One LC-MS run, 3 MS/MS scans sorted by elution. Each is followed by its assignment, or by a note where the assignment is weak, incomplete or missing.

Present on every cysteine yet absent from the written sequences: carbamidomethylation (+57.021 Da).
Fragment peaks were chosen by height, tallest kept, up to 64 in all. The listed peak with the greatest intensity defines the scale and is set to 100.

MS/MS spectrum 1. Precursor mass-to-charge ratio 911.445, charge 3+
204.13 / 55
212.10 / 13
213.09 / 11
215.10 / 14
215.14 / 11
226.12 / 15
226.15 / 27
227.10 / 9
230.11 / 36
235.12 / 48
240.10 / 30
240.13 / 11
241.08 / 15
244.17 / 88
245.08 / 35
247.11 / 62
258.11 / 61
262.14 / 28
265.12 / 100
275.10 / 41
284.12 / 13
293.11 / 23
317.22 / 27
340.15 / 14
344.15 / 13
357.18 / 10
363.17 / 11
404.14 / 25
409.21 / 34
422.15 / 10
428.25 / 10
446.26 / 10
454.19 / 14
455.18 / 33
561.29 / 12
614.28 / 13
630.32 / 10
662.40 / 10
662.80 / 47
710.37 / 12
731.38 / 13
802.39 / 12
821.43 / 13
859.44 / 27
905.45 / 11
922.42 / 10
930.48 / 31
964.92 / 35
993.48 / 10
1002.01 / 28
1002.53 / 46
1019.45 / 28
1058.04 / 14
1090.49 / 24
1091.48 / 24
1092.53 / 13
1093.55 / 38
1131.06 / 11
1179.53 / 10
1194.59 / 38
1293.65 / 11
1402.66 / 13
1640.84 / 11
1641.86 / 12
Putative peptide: QEVDEQPQHPLHVTYAGAAVDELGK at M+1 (0.75); else QEVDEQ[Deamidated]PQHPLHVTYAGAAVDELGK (0.15)
Neutral mass: 2731.313 Da (M+1 peak)
Interpreted peaks, taking the likeliest candidate:
204.13 / 55 <y2>
212.10 / 13 <?>
213.09 / 11 <?>
215.10 / 14 <?>
215.14 / 11 <?>
226.12 / 15 <?>
226.15 / 27 <?>
227.10 / 9 <?>
230.11 / 36 <a2>
235.12 / 48 <?>
240.10 / 30 <b2-H2O>
240.13 / 11 <?>
241.08 / 15 <b2-NH3>
244.17 / 88 <?>
245.08 / 35 <?>
247.11 / 62 <?>
258.11 / 61 <b2>
262.14 / 28 <?>
265.12 / 100 <?>
275.10 / 41 <?>
284.12 / 13 <?>
293.11 / 23 <?>
317.22 / 27 <y3>
340.15 / 14 <b3-NH3>
344.15 / 13 <EVD internal>
357.18 / 10 <b3>
363.17 / 11 <PQH internal>
404.14 / 25 <?>
409.21 / 34 <?>
422.15 / 10 <?>
428.25 / 10 <y4-H2O>
446.26 / 10 <y4>
454.19 / 14 <b4-H2O>
455.18 / 33 <b4-NH3>
561.29 / 12 <y5>
614.28 / 13 <?>
630.32 / 10 <?>
662.40 / 10 <?>
662.80 / 47 <?>
710.37 / 12 <PQHPLH internal>
731.38 / 13 <y7>
802.39 / 12 <?>
821.43 / 13 <?>
859.44 / 27 <y9>
905.45 / 11 <precursor-NH3^3>
922.42 / 10 <?>
930.48 / 31 <y10>
964.92 / 35 <?>
993.48 / 10 <?>
1002.01 / 28 <y19^2>
1002.53 / 46 <?>
1019.45 / 28 <?>
1058.04 / 14 <?>
1090.49 / 24 <?>
1091.48 / 24 <b9>
1092.53 / 13 <?>
1093.55 / 38 <y11>
1131.06 / 11 <?>
1179.53 / 10 <?>
1194.59 / 38 <y12>
1293.65 / 11 <y13>
1402.66 / 13 <?>
1640.84 / 11 <y16>
1641.86 / 12 <?>

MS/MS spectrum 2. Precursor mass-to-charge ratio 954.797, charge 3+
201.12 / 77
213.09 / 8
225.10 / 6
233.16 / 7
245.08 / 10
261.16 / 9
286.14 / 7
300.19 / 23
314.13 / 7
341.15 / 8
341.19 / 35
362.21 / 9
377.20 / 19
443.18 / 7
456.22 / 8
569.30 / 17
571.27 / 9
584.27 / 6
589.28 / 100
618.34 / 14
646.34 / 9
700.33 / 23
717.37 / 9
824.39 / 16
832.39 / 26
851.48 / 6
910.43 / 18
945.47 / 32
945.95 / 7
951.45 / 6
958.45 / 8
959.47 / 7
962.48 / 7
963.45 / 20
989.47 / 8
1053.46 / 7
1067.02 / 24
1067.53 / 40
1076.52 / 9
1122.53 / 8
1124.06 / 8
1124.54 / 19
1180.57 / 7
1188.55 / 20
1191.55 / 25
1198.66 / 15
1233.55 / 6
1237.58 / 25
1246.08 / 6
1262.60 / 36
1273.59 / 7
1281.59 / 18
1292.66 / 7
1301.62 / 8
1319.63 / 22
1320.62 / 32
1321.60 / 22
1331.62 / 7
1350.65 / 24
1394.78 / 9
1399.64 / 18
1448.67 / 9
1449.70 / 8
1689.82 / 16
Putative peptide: SLVADENPFAQGALKSEDCFILDHGK at M+1 (0.90)
Calculated mass: 2860.3702 Da
Bonds covered: 13 of 25
Neutral mass: 2861.369 Da (M+1 peak)
Residues the ladder does not order: S1-L2, P8-Q11, G12-L14, K15-S16, E17-D18, C19-I21, H24-K26
Interpreted peaks:
201.12 / 77 <b2>
213.09 / 8 <?>
225.10 / 6 <?>
233.16 / 7 <?>
245.08 / 10 <?>
261.16 / 9 <?>
286.14 / 7 <VAD internal>
300.19 / 23 <b3>
314.13 / 7 <?>
341.15 / 8 <?>
341.19 / 35 <y3>
362.21 / 9 <?>
377.20 / 19 <?>
443.18 / 7 <?>
456.22 / 8 <y4>
569.30 / 17 <y5>
571.27 / 9 <?>
584.27 / 6 <?>
589.28 / 100 <?>
618.34 / 14 <?>
646.34 / 9 <?>
700.33 / 23 <?>
717.37 / 9 <?>
824.39 / 16 <?>
832.39 / 26 <?>
851.48 / 6 <?>
910.43 / 18 <?>
945.47 / 32 <?>
945.95 / 7 <?>
951.45 / 6 <?>
958.45 / 8 <?>
959.47 / 7 <?>
962.48 / 7 <?>
963.45 / 20 <?>
989.47 / 8 <y8>
1053.46 / 7 <?>
1067.02 / 24 <y19^2>
1067.53 / 40 <y19^2+i>
1076.52 / 9 <?>
1122.53 / 8 <?>
1124.06 / 8 <y20^2>
1124.54 / 19 <?>
1180.57 / 7 <?>
1188.55 / 20 <y21^2>
1191.55 / 25 <?>
1198.66 / 15 <?>
1233.55 / 6 <y10>
1237.58 / 25 <y22-NH3^2>
1246.08 / 6 <y22^2>
1262.60 / 36 <?>
1273.59 / 7 <?>
1281.59 / 18 <y23^2>
1292.66 / 7 <?>
1301.62 / 8 <?>
1319.63 / 22 <?>
1320.62 / 32 <?>
1321.60 / 22 <?>
1331.62 / 7 <?>
1350.65 / 24 <?>
1394.78 / 9 <?>
1399.64 / 18 <?>
1448.67 / 9 <y12>
1449.70 / 8 <?>
1689.82 / 16 <y15>

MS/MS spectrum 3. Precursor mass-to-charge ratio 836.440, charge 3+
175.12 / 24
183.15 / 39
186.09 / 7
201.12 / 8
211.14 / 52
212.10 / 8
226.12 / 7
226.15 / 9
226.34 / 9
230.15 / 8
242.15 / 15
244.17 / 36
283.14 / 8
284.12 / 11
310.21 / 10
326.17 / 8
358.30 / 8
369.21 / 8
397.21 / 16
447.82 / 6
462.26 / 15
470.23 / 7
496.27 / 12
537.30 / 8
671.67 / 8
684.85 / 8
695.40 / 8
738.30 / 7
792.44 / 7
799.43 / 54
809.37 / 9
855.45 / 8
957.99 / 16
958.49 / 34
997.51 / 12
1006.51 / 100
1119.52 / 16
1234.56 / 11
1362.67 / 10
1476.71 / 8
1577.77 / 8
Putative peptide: ADPLVPPQLTIKDFYMTDSISR (0.90)
Calculated mass: 2506.2778 Da
Bonds covered: 9 of 21
Neutral mass: 2506.298 Da
Residues the ladder does not order: A1-P3, P7-K12, F14-Y15, M16-D18, S19-S21
Interpreted peaks:
175.12 / 24 <y1>
183.15 / 39 <?>
186.09 / 7 <?>
201.12 / 8 <?>
211.14 / 52 <?>
212.10 / 8 <?>
226.12 / 7 <?>
226.15 / 9 <?>
226.34 / 9 <?>
230.15 / 8 <?>
242.15 / 15 <?>
244.17 / 36 <?>
283.14 / 8 <?>
284.12 / 11 <b3>
310.21 / 10 <PLV internal>
326.17 / 8 <DPL internal>
358.30 / 8 <?>
369.21 / 8 <a4>
397.21 / 16 <b4>
447.82 / 6 <?>
462.26 / 15 <y4>
470.23 / 7 <?>
496.27 / 12 <b5>
537.30 / 8 <PPQLT internal>
671.67 / 8 <?>
684.85 / 8 <?>
695.40 / 8 <?>
738.30 / 7 <?>
792.44 / 7 <?>
799.43 / 54 <?>
809.37 / 9 <y7>
855.45 / 8 <?>
957.99 / 16 <y16^2>
958.49 / 34 <y16^2+i>
997.51 / 12 <y17-H2O^2>
1006.51 / 100 <y17^2>
1119.52 / 16 <y9>
1234.56 / 11 <y10>
1362.67 / 10 <?>
1476.71 / 8 <?>
1577.77 / 8 <?>

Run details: Sample from Homo sapiens. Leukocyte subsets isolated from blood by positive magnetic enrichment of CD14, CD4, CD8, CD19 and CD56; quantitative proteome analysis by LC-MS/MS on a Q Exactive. Fragment ions were generated by HCD.